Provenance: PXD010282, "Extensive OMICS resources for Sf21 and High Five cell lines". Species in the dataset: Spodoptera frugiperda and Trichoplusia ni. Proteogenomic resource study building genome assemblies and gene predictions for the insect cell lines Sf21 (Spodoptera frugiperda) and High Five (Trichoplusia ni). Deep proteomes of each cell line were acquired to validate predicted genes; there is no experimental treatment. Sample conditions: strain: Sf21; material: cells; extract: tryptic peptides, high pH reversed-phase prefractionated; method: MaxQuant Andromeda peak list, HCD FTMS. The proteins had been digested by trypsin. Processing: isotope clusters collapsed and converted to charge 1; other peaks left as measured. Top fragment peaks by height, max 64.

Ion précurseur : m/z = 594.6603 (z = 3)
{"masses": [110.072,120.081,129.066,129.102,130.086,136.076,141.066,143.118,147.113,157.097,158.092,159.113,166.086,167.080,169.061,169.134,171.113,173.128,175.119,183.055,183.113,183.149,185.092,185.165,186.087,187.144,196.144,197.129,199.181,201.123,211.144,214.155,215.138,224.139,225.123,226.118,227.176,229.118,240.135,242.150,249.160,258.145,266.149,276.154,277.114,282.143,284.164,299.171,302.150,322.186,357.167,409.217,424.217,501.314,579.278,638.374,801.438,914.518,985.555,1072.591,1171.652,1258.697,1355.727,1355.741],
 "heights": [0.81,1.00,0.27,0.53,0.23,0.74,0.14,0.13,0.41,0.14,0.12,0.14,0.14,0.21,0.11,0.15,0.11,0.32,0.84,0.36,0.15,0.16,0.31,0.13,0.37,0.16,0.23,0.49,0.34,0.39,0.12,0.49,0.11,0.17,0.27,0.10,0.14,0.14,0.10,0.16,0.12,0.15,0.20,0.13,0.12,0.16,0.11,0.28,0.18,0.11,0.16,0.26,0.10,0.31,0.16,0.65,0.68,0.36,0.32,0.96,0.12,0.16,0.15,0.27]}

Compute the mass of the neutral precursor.
It is 1780.959 Da, since (m/z − 1.00728) × 3 gives that value.

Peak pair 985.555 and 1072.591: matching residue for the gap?
A difference of 87.036 is observed; it matches serine (S), residue mass 87.032.

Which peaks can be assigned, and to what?
  175.12 y1
  501.31 y4
  638.37 y5
  801.44 y6
  914.52 y7
  985.56 y8
  1072.59 y9
  1171.65 y10
  1258.70 y11
  1355.74 y12
  242.15 b2
  299.17 b3
  158.09 y1-NH3
  224.14 b2-H2O
  225.12 b2-NH3
  282.14 b3-NH3
  409.22 b4-H2O
  214.16 a2
  143.12 int(LG-CO)
  157.10 int(PS-CO)
  167.08 int(PS-H2O)
  171.11 int(LG)
  185.09 int(PS)
  186.09 int(GQ)
  226.12 int(QP)
  240.14 int(VSA-H2O)
  258.15 int(VSA)
  110.07 imm(H)
  136.08 imm(Y)

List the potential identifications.
QLGQPSVSALYHNVLR, 99%

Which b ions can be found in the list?
b2 and b3.